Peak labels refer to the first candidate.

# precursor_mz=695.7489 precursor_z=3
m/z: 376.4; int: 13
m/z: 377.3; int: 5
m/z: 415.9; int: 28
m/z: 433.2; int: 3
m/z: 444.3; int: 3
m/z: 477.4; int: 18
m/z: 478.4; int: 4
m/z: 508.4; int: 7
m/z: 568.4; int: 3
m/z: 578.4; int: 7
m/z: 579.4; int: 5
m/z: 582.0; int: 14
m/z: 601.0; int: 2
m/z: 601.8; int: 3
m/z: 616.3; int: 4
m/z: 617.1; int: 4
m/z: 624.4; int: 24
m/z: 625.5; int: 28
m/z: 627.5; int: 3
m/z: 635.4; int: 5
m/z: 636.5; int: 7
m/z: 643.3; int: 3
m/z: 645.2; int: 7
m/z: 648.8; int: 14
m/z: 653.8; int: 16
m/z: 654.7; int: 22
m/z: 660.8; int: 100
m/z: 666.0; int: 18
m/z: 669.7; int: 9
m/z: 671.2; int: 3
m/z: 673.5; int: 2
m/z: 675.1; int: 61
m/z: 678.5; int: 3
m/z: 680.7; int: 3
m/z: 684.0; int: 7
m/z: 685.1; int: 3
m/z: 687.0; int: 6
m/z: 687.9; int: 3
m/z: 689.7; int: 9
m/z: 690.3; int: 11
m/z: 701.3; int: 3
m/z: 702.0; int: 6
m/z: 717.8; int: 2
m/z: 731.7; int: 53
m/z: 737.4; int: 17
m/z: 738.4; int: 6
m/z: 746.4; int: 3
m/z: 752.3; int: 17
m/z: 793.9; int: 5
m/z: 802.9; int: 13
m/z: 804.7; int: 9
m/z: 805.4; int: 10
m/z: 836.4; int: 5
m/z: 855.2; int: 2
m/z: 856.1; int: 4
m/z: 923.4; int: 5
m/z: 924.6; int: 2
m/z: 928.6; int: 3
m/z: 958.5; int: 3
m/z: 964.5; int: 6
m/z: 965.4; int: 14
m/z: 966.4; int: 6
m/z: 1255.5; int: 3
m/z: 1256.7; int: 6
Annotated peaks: 376.4 y1, 477.4 y2, 624.4 y3, 737.4 y4, 923.4 y6, 415.9 b3++, 582.0 b6++, 625.5 b7++, 675.1 b8++, 731.7 b9++, 805.4 b10++, 666.0 b8-H2O++, 478.4 y2 isotope, 738.4 y4 isotope, 924.6 y6 isotope
Candidates:
* (tmt)-K(tmt)QDGQFSVLFTK(tmt) (prob. 99%)
Modified residues: a TMT 6/10/11-plex tag on the N-terminus, a TMT 6/10/11-plex tag on K1 and a TMT 6/10/11-plex tag on K12 | Theoretical neutral mass: 2084.2239 Da | Precursor mass error: +0.5 ppm | Share of listed intensity explained: 43% | Bonds covered: 7 of 11 | Source protein: Alpha-2-HS-glycoprotein (AHSG, P12763) | Protein positions: 120-131 | Stretches of unproven order: K1-D3, G4-F6

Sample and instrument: Species of origin: Mus musculus. The protein sample was treated with trypsin for digestion. Note that fragmentation was by CID. Fragment tolerance: 0.5 m/z.